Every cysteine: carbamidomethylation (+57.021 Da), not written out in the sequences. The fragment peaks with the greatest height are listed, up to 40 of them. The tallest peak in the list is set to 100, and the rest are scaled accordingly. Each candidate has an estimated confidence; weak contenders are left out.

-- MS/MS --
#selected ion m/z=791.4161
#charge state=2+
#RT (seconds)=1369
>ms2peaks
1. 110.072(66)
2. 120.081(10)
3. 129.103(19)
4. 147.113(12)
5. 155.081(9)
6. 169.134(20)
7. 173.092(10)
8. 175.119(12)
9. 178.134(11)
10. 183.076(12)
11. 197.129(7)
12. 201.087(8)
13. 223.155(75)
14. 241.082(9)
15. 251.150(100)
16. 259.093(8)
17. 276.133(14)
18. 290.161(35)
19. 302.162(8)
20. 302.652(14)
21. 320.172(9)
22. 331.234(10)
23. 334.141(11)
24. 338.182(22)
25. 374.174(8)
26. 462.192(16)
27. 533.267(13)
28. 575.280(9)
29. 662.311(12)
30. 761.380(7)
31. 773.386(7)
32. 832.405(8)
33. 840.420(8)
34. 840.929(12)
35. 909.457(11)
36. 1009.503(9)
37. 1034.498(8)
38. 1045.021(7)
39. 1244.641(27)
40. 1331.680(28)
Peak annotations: y1 +K = 147.113, y5 = 533.267, y6 +E = 662.311, y7 +V = 761.380, y12 = 1244.641, y13 +S = 1331.680, b2 +HL = 251.150, b3 +S = 338.182, y1-H2O = 129.103, b3-H2O = 320.172, a2 = 223.155, int(TA-H2O) = 155.081, int(TA) = 173.092, int(EA-H2O) = 183.076, int(EA) = 201.087, imm H = 110.072
Possible sequences:
* HLSPLTTAVEANSNK | 99%
Modified residues: none | Formula: C67H112N20O24 | Monoisotopic mass: 1580.8158 Da | Precursor error: +1.1 ppm | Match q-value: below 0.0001 | Protein: U2 small nuclear ribonucleoprotein A (EmuJ_000378600, A0A068XWA0) | Organism: Echinococcus multilocularis | Order not fixed by the main ion series: H1-L2, P4-A8, A11-N14

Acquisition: In terms of species, the sample is from Echinococcus multilocularis. Experimental condition: material: metacestode vesicle tissue; method: nanoLC C18, Q Exactive, data-dependent label-free. Enzyme: trypsin. MS2 fragmentation method: HCD.